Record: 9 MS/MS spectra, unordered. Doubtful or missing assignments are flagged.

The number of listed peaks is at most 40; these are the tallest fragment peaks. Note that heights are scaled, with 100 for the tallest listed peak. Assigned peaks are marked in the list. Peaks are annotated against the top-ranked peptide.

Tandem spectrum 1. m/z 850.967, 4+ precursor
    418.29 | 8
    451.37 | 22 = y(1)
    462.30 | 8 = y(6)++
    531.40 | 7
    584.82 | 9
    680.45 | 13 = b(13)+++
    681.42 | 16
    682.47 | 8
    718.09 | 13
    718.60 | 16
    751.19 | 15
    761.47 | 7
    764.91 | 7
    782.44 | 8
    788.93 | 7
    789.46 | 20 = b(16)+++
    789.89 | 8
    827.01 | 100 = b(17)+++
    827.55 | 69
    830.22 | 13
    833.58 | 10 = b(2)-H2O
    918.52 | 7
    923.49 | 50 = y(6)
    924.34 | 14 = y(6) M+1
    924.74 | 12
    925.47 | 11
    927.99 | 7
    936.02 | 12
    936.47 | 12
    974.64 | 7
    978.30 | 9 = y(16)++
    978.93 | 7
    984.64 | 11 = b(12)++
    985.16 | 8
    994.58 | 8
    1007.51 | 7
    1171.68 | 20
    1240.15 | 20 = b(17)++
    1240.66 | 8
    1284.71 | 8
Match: (tmtpro)-NK(tmtpro)HEMVVYEAASAIVNLPGC(cam)SAK(tmtpro) (0.90)
PTMs: a TMTpro tag on the N-terminus, a TMTpro tag on K2, carbamidomethylation on C20 and a TMTpro tag on K23; Organism: Homo sapiens; Observed mass: 3399.839 Da

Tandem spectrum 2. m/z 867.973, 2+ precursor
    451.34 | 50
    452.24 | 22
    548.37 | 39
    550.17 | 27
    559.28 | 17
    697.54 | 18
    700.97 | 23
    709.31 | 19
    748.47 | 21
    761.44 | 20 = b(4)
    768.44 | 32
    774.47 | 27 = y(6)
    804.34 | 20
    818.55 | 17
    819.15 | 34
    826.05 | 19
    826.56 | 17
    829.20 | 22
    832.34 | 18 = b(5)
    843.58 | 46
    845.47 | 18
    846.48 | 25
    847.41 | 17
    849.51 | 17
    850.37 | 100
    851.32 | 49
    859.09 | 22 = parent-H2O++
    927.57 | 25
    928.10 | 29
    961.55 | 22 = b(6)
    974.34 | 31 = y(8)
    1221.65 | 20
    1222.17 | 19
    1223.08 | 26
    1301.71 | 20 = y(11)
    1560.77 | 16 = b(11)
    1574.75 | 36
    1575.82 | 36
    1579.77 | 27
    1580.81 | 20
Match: (tmtpro)-ETLIAEIEELDR (0.90)
PTMs: a TMTpro tag on the N-terminus; Organism: Homo sapiens; Observed mass: 1733.931 Da

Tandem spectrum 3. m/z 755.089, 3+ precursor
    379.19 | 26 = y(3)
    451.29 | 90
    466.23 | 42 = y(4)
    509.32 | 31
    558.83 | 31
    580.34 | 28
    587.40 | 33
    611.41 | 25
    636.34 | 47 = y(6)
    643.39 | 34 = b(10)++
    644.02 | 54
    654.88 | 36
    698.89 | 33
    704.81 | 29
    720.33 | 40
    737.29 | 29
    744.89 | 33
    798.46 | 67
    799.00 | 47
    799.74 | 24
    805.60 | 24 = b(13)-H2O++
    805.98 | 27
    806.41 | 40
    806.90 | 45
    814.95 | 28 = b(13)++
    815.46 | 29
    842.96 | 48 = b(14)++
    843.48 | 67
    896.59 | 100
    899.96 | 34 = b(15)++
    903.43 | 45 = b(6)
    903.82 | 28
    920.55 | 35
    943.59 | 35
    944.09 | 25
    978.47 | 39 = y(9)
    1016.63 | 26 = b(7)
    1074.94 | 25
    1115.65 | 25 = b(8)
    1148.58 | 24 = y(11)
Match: (tmtpro)-LLAGDEIVGINDIGLSGFR (0.90)
PTMs: a TMTpro tag on the N-terminus; Organism: Homo sapiens; Observed mass: 2262.245 Da

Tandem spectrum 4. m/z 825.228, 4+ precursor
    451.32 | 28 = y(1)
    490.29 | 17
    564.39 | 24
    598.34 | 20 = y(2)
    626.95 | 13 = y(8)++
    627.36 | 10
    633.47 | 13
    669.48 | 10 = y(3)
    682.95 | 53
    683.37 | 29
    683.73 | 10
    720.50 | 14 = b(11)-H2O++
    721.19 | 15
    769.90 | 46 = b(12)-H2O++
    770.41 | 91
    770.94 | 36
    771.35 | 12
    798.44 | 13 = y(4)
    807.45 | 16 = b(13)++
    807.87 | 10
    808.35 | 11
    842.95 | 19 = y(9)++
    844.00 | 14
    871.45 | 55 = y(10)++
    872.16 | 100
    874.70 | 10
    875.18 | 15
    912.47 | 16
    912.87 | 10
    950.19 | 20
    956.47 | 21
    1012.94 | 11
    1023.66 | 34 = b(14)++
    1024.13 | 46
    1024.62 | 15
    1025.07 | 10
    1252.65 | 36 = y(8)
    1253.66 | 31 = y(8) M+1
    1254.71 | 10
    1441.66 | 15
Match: (tmtpro)-DVPIGAIIC(cam)ITVGK(tmtpro)PEDIEAFK(tmtpro) (0.90)
PTMs: a TMTpro tag on the N-terminus, carbamidomethylation on C9, a TMTpro tag on K14 and a TMTpro tag on K22; Organism: Homo sapiens; Observed mass: 3296.883 Da

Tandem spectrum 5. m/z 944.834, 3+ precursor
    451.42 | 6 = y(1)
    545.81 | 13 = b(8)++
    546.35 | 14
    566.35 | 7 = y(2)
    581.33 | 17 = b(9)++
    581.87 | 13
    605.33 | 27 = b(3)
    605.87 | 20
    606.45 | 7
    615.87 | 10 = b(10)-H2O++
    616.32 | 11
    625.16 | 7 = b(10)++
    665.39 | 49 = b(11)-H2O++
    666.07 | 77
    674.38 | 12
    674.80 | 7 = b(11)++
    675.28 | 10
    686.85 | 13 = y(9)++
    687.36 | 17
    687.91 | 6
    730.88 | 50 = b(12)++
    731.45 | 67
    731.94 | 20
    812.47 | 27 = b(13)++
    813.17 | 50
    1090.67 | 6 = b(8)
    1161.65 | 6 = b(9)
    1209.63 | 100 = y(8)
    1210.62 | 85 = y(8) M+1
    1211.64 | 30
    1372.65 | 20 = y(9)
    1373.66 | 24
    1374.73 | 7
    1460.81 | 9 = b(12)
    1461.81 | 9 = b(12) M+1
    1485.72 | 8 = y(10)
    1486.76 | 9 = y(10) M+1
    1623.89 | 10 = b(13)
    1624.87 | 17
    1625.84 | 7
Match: (tmtpro)-SVNSLDGLASVLYPGC(cam)DTLDK(tmtpro) (0.90)
PTMs: a TMTpro tag on the N-terminus, carbamidomethylation on C16 and a TMTpro tag on K21; Organism: Homo sapiens; Observed mass: 2831.480 Da

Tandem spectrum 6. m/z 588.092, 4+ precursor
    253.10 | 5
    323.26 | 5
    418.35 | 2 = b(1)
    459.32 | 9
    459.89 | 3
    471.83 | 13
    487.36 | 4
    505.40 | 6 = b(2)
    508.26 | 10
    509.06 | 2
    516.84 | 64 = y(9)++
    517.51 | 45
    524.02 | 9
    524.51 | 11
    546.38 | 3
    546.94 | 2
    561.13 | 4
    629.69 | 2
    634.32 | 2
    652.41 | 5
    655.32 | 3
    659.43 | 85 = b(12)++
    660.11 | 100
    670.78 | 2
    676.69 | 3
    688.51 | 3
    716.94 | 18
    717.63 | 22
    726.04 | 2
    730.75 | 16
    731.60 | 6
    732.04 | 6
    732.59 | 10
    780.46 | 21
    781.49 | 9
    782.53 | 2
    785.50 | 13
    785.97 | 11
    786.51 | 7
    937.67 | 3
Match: (tmtpro)-ISGVIGAAASSVSIM(ox)VANILR (0.60)
Observed mass: 2348.339 Da

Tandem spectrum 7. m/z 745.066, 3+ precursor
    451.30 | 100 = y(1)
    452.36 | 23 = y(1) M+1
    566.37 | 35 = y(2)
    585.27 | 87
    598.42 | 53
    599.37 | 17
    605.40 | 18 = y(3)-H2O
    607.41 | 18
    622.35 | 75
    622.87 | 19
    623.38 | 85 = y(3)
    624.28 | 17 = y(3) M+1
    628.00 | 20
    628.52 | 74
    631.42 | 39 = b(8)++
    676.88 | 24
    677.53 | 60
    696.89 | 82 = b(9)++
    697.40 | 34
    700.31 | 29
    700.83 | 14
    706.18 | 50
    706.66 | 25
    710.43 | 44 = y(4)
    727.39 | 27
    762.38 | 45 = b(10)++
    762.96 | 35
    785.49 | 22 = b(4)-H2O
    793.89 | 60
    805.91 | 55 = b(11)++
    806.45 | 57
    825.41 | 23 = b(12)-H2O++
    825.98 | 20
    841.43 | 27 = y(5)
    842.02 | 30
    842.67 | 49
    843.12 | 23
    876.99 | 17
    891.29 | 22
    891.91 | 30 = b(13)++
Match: (tmtpro)-LQQELMTLMMSGDK(tmtpro) (0.90)
PTMs: a TMTpro tag on the N-terminus and a TMTpro tag on K14; Organism: Homo sapiens; Observed mass: 2232.176 Da

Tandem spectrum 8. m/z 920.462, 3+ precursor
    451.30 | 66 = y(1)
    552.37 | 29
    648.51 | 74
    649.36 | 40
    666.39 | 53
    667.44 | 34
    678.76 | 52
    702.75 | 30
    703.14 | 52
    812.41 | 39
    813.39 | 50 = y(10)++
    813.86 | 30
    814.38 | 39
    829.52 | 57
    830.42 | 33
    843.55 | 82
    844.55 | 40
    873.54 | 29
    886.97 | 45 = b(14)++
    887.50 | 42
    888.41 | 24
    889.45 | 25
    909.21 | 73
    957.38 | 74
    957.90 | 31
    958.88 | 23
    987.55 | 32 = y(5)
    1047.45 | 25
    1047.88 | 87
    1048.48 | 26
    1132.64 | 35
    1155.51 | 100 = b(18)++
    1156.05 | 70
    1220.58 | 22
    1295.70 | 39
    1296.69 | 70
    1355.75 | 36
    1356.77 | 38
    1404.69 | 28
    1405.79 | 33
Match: (tmtpro)-AAGIASETEIAFFC(cam)EEDYK(tmtpro) (0.60)
Observed mass: 2758.364 Da

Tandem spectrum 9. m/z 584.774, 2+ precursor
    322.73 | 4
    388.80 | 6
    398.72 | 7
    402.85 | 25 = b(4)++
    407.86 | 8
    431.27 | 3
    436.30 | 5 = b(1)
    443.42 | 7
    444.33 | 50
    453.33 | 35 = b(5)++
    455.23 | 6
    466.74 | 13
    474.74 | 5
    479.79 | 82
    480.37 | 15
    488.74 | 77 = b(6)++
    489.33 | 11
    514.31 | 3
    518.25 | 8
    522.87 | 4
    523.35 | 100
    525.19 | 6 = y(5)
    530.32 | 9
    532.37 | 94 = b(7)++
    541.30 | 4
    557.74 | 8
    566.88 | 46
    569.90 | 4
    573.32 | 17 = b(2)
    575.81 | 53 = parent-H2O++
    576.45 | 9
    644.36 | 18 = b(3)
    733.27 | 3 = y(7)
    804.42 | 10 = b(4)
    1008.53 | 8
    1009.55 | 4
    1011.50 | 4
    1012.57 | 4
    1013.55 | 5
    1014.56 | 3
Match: (tmtpro)-MHAC(cam)TASS (0.99)
PTMs: a TMTpro tag on the N-terminus and carbamidomethylation on C4; Organism: Homo sapiens; Observed mass: 1167.533 Da

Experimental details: This one is from Homo sapiens. The sample: material: cultured cells; mixed conditions: mesothelioma patient-derived cell lines 7T, 8T, 13T and healthy primary control cells. enzyme=trypsin. Run on Orbitrap Fusion Lumos, fragmented with CID. Fragment masses are of low resolution, good to about 0.5 m/z.